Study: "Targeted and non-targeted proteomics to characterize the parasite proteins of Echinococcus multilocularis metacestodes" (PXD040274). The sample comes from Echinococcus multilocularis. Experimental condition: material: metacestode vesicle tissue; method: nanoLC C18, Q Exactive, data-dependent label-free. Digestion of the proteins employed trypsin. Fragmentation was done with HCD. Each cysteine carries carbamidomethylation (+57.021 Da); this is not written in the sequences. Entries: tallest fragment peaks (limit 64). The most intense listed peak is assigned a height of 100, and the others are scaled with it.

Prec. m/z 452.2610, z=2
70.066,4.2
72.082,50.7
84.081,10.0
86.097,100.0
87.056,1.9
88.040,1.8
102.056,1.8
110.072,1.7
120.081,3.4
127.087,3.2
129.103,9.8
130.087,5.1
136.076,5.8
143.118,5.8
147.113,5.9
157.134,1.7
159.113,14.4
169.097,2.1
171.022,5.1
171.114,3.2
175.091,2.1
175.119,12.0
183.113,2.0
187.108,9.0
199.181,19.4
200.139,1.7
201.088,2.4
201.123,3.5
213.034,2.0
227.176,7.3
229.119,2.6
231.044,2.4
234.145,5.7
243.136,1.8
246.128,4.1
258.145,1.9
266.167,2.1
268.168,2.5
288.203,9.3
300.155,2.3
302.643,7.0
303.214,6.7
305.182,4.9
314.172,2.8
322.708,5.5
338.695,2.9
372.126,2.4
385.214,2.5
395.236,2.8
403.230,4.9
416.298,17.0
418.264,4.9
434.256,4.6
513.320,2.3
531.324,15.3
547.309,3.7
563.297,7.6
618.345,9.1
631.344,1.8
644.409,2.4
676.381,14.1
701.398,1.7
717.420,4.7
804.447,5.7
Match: VSVAELASK (firm, 99%)
PTMs: none; Molecular formula: C39H70N10O14; Calculated mass: 902.5073 Da; Intensity explained: 58%; Backbone bonds with an ion: 8 of 8; From protein: Calcium binding mitochondrial carrier protein (EmuJ_001045600, A0A068YDT2); Neutral mass: 902.507 Da
Peak assignments:
70.066,4.2 "unassigned"
72.082,50.7 "Imm-V"
84.081,10.0 "Imm-K-NH3"
86.097,100.0 "Imm-L/I"
87.056,1.9 "unassigned"
88.040,1.8 "unassigned"
102.056,1.8 "Imm-E"
110.072,1.7 "unassigned"
120.081,3.4 "unassigned"
127.087,3.2 "unassigned"
129.103,9.8 "y1-H2O"
130.087,5.1 "y1-NH3"
136.076,5.8 "unassigned"
143.118,5.8 "VA-CO internal"
147.113,5.9 "y1"
157.134,1.7 "unassigned"
159.113,14.4 "a2"
169.097,2.1 "b2-H2O"
171.022,5.1 "unassigned"
171.114,3.2 "VA internal"
175.091,2.1 "unassigned"
175.119,12.0 "unassigned"
183.113,2.0 "unassigned"
187.108,9.0 "b2"
199.181,19.4 "unassigned"
200.139,1.7 "unassigned"
201.088,2.4 "AE internal"
201.123,3.5 "y4-NH3(2+)"
213.034,2.0 "unassigned"
227.176,7.3 "unassigned"
229.119,2.6 "unassigned"
231.044,2.4 "unassigned"
234.145,5.7 "y2"
243.136,1.8 "EL internal"
246.128,4.1 "unassigned"
258.145,1.9 "SVA internal"
266.167,2.1 "unassigned"
268.168,2.5 "b3-H2O"
288.203,9.3 "unassigned"
300.155,2.3 "VAE internal"
302.643,7.0 "unassigned"
303.214,6.7 "unassigned"
305.182,4.9 "y3"
314.172,2.8 "AEL internal"
322.708,5.5 "unassigned"
338.695,2.9 "unassigned"
372.126,2.4 "unassigned"
385.214,2.5 "unassigned"
395.236,2.8 "unassigned"
403.230,4.9 "unassigned"
416.298,17.0 "unassigned"
418.264,4.9 "y4"
434.256,4.6 "unassigned"
513.320,2.3 "unassigned"
531.324,15.3 "unassigned"
547.309,3.7 "y5"
563.297,7.6 "unassigned"
618.345,9.1 "y6"
631.344,1.8 "unassigned"
644.409,2.4 "unassigned"
676.381,14.1 "unassigned"
701.398,1.7 "unassigned"
717.420,4.7 "y7"
804.447,5.7 "y8"